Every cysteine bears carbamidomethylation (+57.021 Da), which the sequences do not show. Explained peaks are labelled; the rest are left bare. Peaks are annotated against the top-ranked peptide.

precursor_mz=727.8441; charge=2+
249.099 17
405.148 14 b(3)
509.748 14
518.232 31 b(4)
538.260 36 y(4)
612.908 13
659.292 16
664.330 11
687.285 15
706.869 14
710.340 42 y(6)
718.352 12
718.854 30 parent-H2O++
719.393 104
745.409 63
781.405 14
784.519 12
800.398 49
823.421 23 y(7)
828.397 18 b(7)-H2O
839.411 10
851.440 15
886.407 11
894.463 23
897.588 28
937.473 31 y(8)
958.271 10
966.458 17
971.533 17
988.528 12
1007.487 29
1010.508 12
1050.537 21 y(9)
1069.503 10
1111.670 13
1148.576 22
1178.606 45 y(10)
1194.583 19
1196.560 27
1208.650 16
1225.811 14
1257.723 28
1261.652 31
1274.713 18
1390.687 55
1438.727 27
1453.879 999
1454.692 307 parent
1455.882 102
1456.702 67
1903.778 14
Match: M(+15.99)EQLNLTAFEDK
Probability: 90%
Other possibilities: n/a
Mods: oxidation on M1; Share of listed intensity explained: 23%; Bonds covered: 6 of 11; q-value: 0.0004; Neutral mass: 1453.674 Da

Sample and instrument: Material from Phytophthora nicotianae was analysed. Sample conditions: material: zoospore flagella membrane fraction; time: zoospore stage; medium: V8 liquid medium, then 2% water agar for 7 days, zoospores released in water; extract: membrane-enriched (Mem-PER), SDS-PAGE gel band in-gel tryptic digest. Digestion was done with trypsin. Instrument used: timsTOF Pro.